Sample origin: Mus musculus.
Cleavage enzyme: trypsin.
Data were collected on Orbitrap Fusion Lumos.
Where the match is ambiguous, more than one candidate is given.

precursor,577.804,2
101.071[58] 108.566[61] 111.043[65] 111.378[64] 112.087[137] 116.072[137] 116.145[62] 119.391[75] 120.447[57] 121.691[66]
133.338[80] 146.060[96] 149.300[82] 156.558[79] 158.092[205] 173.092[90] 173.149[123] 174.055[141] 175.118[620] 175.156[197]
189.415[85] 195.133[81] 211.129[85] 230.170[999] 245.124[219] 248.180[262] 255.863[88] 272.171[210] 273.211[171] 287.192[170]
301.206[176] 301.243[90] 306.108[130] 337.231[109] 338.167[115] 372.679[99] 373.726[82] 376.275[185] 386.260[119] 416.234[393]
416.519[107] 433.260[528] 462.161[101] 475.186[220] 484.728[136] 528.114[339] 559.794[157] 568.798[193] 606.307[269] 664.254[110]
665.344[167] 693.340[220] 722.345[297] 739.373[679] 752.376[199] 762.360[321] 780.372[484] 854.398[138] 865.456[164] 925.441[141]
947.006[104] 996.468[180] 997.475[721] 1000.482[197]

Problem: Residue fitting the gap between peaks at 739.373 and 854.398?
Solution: With a residue mass of 115.027, aspartate (D) matches the gap of 115.025.

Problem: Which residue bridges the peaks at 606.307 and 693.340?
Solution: The gap comes to 87.033. The residue that fits is serine (S), residue mass 87.032.

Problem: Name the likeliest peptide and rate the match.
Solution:
#1 (+229.16)-ADW(+3.99)SSLSR (prob. 0.90)

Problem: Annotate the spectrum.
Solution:
112.087,R-NH3 immonium
158.092,y1-NH3
175.118,y1
230.170,whole tag
245.124,y2-NH3
273.211,a1
301.206,b1
416.234,b2
568.798,prec-H2O^2
606.307,b3
665.344,a4
693.340,b4
722.345,y6-NH3
739.373,y6
752.376,a5
762.360,b5-H2O
780.372,b5
854.398,y7

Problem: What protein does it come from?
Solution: Cytochrome c oxidase subunit 4 isoform 1, mitochondrial (Cox4i1, P19783), residues 68 to 75 (other genes whose proteins hold it: 1).

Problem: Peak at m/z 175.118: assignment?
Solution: At m/z 175.118: y1, corresponding to the last residue (R), charge 1+.

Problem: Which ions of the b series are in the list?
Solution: b1, b2, b3, b4 and b5.

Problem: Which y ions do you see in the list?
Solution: y1, y6 and y7.